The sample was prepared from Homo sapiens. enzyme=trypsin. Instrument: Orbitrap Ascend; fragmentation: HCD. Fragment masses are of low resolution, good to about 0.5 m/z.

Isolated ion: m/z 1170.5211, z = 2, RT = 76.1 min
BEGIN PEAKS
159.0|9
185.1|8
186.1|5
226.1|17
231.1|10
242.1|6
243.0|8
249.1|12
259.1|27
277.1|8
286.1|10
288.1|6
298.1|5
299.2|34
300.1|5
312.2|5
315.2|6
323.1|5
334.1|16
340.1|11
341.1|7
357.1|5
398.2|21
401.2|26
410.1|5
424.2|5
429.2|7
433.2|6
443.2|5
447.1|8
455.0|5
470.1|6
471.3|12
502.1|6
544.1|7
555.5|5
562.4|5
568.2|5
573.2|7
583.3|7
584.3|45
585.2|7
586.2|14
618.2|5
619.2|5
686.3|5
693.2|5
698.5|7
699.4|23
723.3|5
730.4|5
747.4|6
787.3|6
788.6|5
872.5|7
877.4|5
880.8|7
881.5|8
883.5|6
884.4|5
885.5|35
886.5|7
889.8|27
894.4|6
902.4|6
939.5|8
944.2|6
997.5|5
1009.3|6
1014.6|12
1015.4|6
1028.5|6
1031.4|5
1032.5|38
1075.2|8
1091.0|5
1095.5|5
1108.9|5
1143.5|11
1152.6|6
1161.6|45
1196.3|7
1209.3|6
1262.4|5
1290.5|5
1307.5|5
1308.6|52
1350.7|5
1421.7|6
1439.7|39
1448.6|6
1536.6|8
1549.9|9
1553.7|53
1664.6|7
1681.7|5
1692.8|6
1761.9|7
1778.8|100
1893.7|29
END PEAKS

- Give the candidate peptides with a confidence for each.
  EFGIDPQNMFEFWDWVGGR(+10.01)
Estimated probability: 99%

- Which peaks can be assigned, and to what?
  y14 = 1778.8; y12 = 1553.7; y10 = 1308.6; y5 = 584.3; y11 = 1439.7; y8 or b9 = 1032.5; y7 = 885.5; y3 = 299.2; y15 = 1893.7; b2-H2O = 259.1; y14 2+ = 889.8; y6 = 699.4; y4 = 398.2; b3 = 334.1; a2 = 249.1; y8-H2O or b9-H2O = 1014.6; y9-H2O = 1143.5; imm. W = 159.0; y1 = 185.1; b4 = 447.1; y12-NH3 = 1536.6; b2 = 277.1; y7 isotope = 886.5; y5 isotope = 585.2; b4-H2O = 429.2; y14-NH3 = 1761.9; b7 = 787.3; b8-H2O = 883.5; y11-H2O = 1421.7; y2 = 242.1; y13 = 1681.7; b5 = 562.4

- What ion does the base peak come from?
  mz=1778.8; ion=y14; description=the last 14 residues (PQNMFEFWDWVGGR), charge 1+

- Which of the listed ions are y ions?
  y1, y2, y3, y4, y5, y6, y7, y10, y11, y12, y13, y14 and y15.

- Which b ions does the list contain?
  b2, b3, b4, b5 and b7.

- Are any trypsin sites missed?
  There are none.